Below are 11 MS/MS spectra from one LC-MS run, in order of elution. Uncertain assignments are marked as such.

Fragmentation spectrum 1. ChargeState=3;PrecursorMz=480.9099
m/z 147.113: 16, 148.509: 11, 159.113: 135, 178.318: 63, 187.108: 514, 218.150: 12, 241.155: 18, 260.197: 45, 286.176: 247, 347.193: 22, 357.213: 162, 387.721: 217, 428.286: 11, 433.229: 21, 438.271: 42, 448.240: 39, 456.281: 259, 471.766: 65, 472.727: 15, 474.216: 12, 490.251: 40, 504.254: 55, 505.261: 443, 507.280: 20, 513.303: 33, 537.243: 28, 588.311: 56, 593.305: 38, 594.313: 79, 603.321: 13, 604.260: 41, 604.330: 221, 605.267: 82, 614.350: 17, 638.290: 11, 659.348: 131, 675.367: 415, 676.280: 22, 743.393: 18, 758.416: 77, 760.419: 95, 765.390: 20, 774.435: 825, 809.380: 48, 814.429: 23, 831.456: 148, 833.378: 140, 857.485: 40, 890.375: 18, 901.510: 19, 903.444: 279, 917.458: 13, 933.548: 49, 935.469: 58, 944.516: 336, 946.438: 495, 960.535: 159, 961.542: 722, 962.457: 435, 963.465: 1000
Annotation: none
Putative IDs: unassigned
Some peaks fit a peptide that may have been co-isolated: SVVAVGTEAK [z=2] - y1 147.113, b2 187.108, y2 218.150, b3 286.176, y3 347.193, b4 357.213, y4 448.240, b5 456.281, y5 505.261, b6 513.303, y6 604.330, b7 614.350, y7 675.367, b8 743.393, y8 774.435, b9 814.429

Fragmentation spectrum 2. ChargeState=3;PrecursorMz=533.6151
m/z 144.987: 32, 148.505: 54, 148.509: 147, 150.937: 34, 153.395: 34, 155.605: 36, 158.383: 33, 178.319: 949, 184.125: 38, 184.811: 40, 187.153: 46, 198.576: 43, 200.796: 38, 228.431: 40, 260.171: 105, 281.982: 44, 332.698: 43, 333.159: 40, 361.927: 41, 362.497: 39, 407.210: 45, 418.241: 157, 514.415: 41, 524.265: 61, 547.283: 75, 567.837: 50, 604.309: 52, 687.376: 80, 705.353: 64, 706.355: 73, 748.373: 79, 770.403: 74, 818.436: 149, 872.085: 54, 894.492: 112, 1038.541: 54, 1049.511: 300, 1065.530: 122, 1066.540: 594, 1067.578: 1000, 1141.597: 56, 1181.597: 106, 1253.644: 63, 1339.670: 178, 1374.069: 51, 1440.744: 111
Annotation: none
Putative IDs: unidentified

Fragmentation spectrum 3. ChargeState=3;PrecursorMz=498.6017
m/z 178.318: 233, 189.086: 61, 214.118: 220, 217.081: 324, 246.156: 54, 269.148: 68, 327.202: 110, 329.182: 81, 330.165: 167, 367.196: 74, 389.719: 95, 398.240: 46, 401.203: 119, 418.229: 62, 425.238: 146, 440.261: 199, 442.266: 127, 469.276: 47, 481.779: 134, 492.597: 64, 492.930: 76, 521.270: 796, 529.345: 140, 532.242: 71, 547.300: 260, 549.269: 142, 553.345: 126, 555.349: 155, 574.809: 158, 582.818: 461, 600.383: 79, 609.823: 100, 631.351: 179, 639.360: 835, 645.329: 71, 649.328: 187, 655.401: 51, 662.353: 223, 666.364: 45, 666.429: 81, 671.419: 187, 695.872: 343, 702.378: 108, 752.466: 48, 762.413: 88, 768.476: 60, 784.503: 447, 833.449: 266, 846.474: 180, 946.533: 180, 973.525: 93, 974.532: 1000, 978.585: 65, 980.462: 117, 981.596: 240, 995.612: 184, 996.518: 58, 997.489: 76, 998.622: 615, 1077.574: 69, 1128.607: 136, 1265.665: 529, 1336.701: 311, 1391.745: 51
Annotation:
m/z 246.156: y2 +AR
m/z 269.148: y5^2 +GPH
m/z 389.719: y7^2 +IQ
m/z 425.238: y8^2 +A
m/z 481.779: y9^2 +L
m/z 547.300: y10^2 +M
m/z 582.818: y11^2 +A
m/z 639.360: y12^2 +L
m/z 367.196: z3 +HAR
m/z 521.270: z5 +GP
m/z 649.328: z6 +Q
m/z 762.413: z7 +I
m/z 833.449: z8 +A
m/z 946.533: z9 +L
m/z 1077.574: z10 +M
m/z 574.809: z11^2 +A
m/z 631.351: z12^2 +L
m/z 695.872: z13^2 +E
m/z 217.081: b2 +SE
m/z 330.165: b3 +L
m/z 401.203: b4 +A
m/z 532.242: b5 +M
m/z 645.329: b6 +L
m/z 418.229: c4
m/z 549.269: c5 +M
m/z 662.353: c6 +L
m/z 846.474: c8 +AI
m/z 974.532: c9 +Q
m/z 1128.607: c11 +GP
m/z 1265.665: c12 +H
m/z 1336.701: c13 +A
m/z 1391.745: z13+H
m/z 996.518: b10-H2O
m/z 973.525: c9-H
m/z 189.086: a2
m/z 492.597: precursor-H2O^3
m/z 492.930: precursor-NH3^3
Putative IDs:
  SELAMLAIQGPHAR | confident, 99%
Monoisotopic mass: 1492.7820 Da; Error: +0.8 ppm; Bonds covered: 12 of 13
Likely also present: NVIAAGLLAR [z=2] - b2 214.118, b3 327.202, b4 398.240, b5 469.276, y5 529.345, y6 600.383, y7 671.419, b8 752.466, y8 784.503

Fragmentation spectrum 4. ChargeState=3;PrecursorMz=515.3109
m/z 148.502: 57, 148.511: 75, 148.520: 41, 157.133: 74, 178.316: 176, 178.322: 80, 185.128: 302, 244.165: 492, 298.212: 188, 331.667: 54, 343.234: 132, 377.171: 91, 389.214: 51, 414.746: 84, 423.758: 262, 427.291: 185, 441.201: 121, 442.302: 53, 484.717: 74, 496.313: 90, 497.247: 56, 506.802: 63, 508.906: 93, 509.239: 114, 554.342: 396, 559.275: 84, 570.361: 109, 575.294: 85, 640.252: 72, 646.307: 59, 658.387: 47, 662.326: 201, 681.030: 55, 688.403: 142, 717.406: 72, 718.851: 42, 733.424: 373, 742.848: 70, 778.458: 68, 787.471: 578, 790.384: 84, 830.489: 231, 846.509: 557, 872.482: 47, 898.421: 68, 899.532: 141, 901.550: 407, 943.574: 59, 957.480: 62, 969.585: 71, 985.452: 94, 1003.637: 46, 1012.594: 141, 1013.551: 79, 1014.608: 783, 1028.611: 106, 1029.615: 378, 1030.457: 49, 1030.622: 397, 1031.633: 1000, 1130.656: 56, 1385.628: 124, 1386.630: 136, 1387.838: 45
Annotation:
m/z 1130.656: z10
Putative IDs:
  LRQQGYRIALVAR | possible, 40%
Likely also present: ALLYQVVPK [z=2] - b2 185.128, y2 244.165, b3 298.212, y3 343.234, y4 442.302, y5 570.361, b6 688.403, y6 733.424, b7 787.471, y7 846.509

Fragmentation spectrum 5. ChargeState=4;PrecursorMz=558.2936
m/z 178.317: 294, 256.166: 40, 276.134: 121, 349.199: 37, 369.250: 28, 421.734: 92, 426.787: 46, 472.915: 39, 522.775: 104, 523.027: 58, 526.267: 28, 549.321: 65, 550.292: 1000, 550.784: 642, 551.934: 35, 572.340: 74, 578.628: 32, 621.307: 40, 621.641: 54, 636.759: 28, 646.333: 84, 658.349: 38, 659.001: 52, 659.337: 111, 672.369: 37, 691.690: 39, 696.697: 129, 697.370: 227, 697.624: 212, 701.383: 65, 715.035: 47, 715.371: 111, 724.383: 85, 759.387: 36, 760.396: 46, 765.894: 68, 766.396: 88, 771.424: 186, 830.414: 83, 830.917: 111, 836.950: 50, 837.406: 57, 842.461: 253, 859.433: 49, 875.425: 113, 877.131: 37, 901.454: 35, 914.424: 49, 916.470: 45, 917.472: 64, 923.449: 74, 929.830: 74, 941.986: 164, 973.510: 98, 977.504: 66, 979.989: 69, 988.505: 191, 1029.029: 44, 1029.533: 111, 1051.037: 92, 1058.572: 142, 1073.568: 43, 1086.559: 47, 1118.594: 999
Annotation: none
Putative IDs: not identified

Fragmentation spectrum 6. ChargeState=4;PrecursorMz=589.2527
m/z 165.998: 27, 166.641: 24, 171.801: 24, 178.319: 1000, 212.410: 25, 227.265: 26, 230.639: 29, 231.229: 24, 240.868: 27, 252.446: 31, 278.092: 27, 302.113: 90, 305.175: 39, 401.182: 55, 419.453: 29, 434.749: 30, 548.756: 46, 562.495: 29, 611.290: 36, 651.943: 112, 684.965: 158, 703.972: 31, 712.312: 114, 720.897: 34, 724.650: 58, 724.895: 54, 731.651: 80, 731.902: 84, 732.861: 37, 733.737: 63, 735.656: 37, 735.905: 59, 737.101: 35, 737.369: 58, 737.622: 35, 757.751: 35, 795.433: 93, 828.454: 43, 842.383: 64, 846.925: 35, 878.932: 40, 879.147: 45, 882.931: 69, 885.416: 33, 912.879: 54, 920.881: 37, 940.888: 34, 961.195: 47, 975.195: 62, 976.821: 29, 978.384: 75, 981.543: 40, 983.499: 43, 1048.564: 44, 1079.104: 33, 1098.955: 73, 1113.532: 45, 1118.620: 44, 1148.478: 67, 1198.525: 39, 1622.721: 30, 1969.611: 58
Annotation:
m/z 651.943: y17^3
m/z 684.965: y18^3 +V
m/z 548.756: z10^2
m/z 940.888: z16^2
m/z 302.113: b2 +DW
m/z 401.182: b3 +V
m/z 842.383: c7
m/z 978.384: c16^2
m/z 1098.955: c19^2 +LAG
Putative IDs:
  DWVGGYFC[+57.0215]PC[+57.0215]HGSHYDLAGR | probable, 90%
Monoisotopic mass: 2352.9793 Da; Error: +1.0 ppm; Bonds covered: 7 of 19

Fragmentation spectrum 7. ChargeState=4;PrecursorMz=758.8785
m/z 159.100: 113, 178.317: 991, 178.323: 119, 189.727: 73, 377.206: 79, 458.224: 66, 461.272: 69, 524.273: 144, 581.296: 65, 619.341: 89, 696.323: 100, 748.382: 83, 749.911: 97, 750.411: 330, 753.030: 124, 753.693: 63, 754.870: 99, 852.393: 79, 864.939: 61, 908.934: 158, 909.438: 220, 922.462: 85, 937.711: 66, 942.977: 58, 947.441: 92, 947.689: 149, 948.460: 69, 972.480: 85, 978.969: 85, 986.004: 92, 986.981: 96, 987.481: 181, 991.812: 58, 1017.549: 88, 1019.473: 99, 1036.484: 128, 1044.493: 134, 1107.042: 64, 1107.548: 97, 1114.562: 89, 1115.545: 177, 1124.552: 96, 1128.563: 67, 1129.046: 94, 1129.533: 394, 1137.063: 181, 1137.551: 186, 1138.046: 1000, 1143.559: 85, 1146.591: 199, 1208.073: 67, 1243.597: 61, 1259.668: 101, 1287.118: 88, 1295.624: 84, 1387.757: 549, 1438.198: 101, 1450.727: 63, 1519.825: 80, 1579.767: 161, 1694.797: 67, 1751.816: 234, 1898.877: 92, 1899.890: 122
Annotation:
m/z 159.100: z1 +R
m/z 986.004: z17^2
m/z 1143.559: z20^2 +EGE
m/z 1208.073: z21^2 +E
m/z 1243.597: z22^2 +A
m/z 1287.118: z23^2 +S
m/z 972.480: z26^3 +QTL
m/z 987.481: b18^2
m/z 461.272: c4
m/z 619.341: c6 +SA
m/z 748.382: c7 +E
m/z 1438.198: c26^2
m/z 978.969: b18-NH3^2
Putative IDs:
  TQTLSAEEGEKLENLAQMEAAQDELKR | likely, 75%

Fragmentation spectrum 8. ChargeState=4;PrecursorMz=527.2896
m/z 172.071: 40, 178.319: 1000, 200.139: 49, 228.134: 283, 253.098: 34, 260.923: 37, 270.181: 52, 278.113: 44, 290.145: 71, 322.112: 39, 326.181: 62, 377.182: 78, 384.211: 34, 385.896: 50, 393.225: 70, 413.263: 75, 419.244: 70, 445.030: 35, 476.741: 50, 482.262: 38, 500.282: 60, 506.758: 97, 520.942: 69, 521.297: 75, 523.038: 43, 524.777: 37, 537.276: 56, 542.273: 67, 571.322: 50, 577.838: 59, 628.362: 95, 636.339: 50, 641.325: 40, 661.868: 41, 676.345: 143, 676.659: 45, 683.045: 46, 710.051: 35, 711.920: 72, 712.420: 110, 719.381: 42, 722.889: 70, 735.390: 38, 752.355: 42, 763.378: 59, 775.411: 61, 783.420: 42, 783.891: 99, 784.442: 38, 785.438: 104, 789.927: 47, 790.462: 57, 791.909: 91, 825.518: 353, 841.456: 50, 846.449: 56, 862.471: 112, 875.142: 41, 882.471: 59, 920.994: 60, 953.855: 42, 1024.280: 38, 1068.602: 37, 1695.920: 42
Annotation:
m/z 521.297: y8^2
m/z 577.838: y9^2 +L
m/z 628.362: y10^2 +T
m/z 419.244: y10^3
m/z 384.211: z3 +QPR
m/z 841.456: z14^2
m/z 752.355: b7
m/z 476.741: b9^2 +VT
m/z 711.920: c13^2
m/z 862.471: c15^2 +DW
m/z 523.038: precursor-NH3^4
m/z 712.420: c13^2 iso1
Putative IDs:
  LHGTDLDVTLVIKDWQPR | possible, 40%

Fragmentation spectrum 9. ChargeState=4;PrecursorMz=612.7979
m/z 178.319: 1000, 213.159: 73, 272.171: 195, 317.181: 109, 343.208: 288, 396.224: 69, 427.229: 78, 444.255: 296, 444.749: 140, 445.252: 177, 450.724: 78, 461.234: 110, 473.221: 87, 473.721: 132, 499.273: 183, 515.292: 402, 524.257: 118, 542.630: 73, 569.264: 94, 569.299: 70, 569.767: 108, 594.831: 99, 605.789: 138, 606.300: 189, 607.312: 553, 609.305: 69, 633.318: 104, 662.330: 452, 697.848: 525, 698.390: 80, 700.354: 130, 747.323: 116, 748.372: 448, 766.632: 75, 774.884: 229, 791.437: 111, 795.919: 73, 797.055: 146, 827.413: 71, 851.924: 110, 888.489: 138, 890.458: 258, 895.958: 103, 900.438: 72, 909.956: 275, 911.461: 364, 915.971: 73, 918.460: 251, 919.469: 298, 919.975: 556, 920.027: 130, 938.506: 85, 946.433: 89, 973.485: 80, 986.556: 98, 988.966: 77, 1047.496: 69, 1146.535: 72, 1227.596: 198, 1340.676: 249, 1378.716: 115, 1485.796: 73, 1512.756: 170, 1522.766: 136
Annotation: none
Putative IDs: unassigned

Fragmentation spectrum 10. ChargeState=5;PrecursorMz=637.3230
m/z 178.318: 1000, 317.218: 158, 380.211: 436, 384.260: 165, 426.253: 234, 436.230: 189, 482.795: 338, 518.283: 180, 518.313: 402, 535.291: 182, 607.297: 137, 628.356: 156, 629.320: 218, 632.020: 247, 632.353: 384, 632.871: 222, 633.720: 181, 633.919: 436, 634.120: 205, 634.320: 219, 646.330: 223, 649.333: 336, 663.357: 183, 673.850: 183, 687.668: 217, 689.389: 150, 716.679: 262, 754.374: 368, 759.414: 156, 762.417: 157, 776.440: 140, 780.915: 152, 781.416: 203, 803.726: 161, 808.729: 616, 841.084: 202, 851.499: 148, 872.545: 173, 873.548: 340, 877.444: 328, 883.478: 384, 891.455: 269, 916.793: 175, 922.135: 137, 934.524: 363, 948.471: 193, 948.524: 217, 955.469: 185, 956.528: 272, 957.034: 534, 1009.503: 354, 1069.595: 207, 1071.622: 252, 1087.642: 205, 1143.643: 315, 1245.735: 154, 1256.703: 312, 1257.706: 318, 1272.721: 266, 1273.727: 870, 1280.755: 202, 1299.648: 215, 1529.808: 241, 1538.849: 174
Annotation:
m/z 673.850: y12^2
m/z 780.915: y14^2 +TL
m/z 634.320: y17^3 +NPE
m/z 687.668: y18^3 +C[+57.0215]
m/z 716.679: y19^3 +S
m/z 754.374: y20^3 +I
m/z 808.729: y21^3 +Y
m/z 922.135: y24^3 +NIL
m/z 1009.503: y26^3 +FD
m/z 841.084: z22^3
m/z 916.793: z24^3 +NI
m/z 646.330: b5
m/z 759.414: b6 +L
m/z 380.211: b6^2
m/z 518.283: b8^2 +YI
m/z 436.230: c3 +RFD
m/z 663.357: c5 +NI
m/z 776.440: c6 +L
m/z 1299.648: c10
m/z 891.455: c23^3
m/z 629.320: y11-H2O^2
m/z 633.720: precursor-H2O^5
m/z 633.919: precursor-NH3^5
m/z 634.120: precursor-NH3^5 iso1
m/z 781.416: y14^2 iso1
Putative IDs:
  RFDNILYISC[+57.0215]NPETLAANIAQLHDTHR | probable, 90%
Monoisotopic mass: 3181.5727 Da; Error: +1.9 ppm; Bonds covered: 11 of 26

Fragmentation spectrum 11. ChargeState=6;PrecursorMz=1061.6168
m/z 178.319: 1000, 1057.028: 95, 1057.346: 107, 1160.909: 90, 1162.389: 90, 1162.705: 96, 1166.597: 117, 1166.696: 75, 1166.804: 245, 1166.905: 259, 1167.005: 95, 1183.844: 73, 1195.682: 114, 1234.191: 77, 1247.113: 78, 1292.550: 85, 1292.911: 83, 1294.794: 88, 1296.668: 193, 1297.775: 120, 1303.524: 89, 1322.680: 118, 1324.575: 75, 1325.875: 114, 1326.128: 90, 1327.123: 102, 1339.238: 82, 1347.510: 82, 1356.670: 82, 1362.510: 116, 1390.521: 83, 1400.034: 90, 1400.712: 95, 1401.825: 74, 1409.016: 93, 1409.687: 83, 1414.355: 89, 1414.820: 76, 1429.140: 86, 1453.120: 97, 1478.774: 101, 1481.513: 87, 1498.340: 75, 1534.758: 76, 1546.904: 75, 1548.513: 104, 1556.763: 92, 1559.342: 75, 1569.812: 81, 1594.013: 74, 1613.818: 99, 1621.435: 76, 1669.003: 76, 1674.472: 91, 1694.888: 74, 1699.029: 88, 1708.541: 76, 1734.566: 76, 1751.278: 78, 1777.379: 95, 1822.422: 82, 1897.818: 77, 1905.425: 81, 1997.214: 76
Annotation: none
Putative IDs: unassigned

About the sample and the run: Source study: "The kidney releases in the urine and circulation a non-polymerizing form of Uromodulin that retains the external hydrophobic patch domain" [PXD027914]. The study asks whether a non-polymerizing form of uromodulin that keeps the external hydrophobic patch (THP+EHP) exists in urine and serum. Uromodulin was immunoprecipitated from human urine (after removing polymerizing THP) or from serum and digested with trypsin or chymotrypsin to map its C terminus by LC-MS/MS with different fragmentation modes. Sample details: organism: Homo sapiens; method: Orbitrap Fusion Lumos, trypsin digest, EThcD. The protease here was trypsin. The spectra were recorded with EThcD fragmentation.